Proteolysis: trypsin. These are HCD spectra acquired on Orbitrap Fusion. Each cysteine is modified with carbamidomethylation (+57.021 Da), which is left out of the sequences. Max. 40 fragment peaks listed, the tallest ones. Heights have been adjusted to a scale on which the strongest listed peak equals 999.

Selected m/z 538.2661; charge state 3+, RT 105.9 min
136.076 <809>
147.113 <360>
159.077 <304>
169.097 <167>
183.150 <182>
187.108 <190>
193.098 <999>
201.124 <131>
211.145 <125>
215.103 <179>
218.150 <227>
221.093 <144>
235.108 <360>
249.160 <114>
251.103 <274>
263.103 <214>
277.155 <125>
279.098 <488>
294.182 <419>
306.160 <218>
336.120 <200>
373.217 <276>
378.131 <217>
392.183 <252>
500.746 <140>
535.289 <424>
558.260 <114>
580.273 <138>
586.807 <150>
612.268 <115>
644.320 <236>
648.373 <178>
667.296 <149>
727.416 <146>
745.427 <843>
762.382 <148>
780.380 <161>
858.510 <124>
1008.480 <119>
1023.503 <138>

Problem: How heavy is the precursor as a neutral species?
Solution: Applying (m/z − 1.00728) × 3 yields 1611.776 Da.

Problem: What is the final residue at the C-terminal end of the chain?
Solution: Lysine, i.e. K.

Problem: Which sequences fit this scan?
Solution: VDFDLDKIEEN(+0.98)FK
Match confidence: 0.98
Alternative assignments: none in contention

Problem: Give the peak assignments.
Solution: 147.11: y1 | 294.18: y2 | 667.30: y5 | 780.38: y6 | 1023.50: y8 | 215.10: b2 | 277.16: y2-NH3 | 392.18: y3-NH3 | 187.11: a2 | 378.13: DFD internal

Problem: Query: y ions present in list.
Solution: y1, y2, y5, y6 and y8.